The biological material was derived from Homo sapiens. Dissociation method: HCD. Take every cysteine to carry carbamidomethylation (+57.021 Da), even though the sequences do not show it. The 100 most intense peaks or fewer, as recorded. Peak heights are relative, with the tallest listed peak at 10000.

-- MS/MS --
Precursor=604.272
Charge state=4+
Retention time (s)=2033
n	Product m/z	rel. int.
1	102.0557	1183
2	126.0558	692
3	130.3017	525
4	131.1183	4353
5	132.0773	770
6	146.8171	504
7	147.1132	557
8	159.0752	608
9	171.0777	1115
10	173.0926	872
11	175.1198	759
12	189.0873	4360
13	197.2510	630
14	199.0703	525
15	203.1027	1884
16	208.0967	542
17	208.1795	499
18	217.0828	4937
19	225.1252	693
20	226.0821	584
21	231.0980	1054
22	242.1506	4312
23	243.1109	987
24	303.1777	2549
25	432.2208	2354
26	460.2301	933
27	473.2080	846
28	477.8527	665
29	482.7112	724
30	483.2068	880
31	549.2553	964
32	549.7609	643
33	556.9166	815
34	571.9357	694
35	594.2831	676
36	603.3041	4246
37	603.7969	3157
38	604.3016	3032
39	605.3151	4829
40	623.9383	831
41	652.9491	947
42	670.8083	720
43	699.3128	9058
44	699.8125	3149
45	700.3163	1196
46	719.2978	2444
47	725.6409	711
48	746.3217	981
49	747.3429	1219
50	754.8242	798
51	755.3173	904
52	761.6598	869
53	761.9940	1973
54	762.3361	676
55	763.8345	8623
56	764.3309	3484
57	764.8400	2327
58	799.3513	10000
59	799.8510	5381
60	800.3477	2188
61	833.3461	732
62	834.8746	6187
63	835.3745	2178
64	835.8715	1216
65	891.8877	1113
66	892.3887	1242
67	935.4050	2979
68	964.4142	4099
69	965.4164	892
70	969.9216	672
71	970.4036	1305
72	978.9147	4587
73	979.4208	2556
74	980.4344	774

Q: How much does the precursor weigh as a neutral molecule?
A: 2413.059 Da = 4 × (m/z − 1.00728).

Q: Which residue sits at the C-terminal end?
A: Residue: arginine (R).

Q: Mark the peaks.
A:
102.0557: immonium E
175.1198: y1
189.0873: int(SE-CO)
199.0703: int(SE-H2O)
208.0967: y3-NH3++
217.0828: int(SE)
225.1252: b2-NH3
242.1506: b2
303.1777: y2
432.2208: y3
549.2553: y8++
549.7609: y8++ isotope
556.9166: y14+++
623.9383: y16+++
652.9491: y17+++
670.8083: y10++
699.3128: y11++
699.8125: y11++ isotope
700.3163: y11++ 2nd isotope
746.3217: b7
754.8242: y12-H2O++
755.3173: y12-NH3++
763.8345: y12++
764.3309: y12++ isotope
799.3513: y13++
799.8510: y13++ isotope
800.3477: y13++ 2nd isotope
834.8746: y14++
835.3745: y14++ isotope
835.8715: y14++ 2nd isotope
891.8877: y15++
892.3887: y15++ isotope
935.4050: y16++
969.9216: y17-H2O++
970.4036: y17-NH3++
978.9147: y17++
979.4208: y17++ isotope

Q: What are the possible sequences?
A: LQSESSNAAEGNEQRHEDEQR
Assignment confidence: secure

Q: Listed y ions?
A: y1, y2, y3, y8, y10, y11, y12, y13, y14, y15, y16 and y17.

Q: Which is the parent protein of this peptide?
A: High mobility group protein 20A (HMG20A, Q9NP66), residues 61 to 81.

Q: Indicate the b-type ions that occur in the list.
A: b2 and b7.